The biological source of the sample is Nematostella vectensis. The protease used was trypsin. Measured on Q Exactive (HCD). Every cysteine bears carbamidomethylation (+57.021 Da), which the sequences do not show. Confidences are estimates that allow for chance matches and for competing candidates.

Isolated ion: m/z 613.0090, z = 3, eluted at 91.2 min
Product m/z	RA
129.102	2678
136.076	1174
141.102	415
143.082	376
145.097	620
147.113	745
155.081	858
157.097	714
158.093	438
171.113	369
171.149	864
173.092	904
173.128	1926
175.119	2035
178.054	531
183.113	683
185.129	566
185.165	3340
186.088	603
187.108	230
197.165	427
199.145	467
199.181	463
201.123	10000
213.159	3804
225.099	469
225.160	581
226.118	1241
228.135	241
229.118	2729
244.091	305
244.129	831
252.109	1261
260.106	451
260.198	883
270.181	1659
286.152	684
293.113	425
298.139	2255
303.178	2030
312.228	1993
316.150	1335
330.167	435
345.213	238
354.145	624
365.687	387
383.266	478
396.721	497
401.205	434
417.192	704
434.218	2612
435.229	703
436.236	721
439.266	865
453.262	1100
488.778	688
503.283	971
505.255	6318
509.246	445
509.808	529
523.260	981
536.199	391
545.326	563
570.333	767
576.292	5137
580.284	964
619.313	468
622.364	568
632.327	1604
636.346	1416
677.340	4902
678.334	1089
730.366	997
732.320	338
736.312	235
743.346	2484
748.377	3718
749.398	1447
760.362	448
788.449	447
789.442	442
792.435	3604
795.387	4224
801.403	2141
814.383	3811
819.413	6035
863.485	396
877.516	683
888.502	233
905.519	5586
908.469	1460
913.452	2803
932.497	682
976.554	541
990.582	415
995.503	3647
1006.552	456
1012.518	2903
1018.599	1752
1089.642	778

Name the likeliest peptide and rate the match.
{"GVIISHANLLAATAAMGAR": "99%"}

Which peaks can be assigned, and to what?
[(129.102, "a(2)+"), (143.082, "internal AA"), (145.097, "internal AT-CO"), (155.081, "internal AT-H2O"), (157.097, "b(2)+"), (158.093, "y(1)-NH3+"), (173.092, "internal AT"), (173.128, "internal IS-CO"), (175.119, "y(1)+"), (183.113, "internal IS-H2O"), (185.129, "internal LA"), (185.165, "internal VI-CO"), (186.088, "internal AN"), (201.123, "internal IS"), (213.159, "internal VI"), (225.099, "internal SH"), (226.118, "internal AAT-H2O"), (228.135, "internal NL"), (244.129, "internal AAT"), (260.106, "internal AMG"), (270.181, "b(3)+"), (286.152, "y(3)-NH3+"), (303.178, "y(3)+"), (330.167, "y(7)-H2O++"), (365.687, "y(8)-H2O++"), (383.266, "b(4)+"), (396.721, "b(8)++"), (401.205, "y(9)-H2O++"), (417.192, "y(4)-NH3+"), (434.218, "y(4)+"), (453.262, "b(9)++"), (505.255, "y(5)+"), (509.808, "b(10)++"), (545.326, "b(11)++"), (576.292, "y(6)+"), (622.364, "b(13)-H2O++"), (677.340, "y(7)+"), (730.366, "y(8)-H2O+"), (748.377, "y(8)+"), (792.435, "b(8)+"), (801.403, "y(9)-H2O+"), (819.413, "y(9)+"), (905.519, "b(9)+"), (932.497, "y(10)+"), (1018.599, "b(10)+"), (1089.642, "b(11)+")]

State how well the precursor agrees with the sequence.
Compared with the calculated m/z (613.0086), the error amounts to +0.6 ppm.

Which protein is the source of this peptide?
long-chain-fatty-acid--CoA ligase (NEMVEDRAFT_v1g195566, A7T2D4), residues 284 to 302.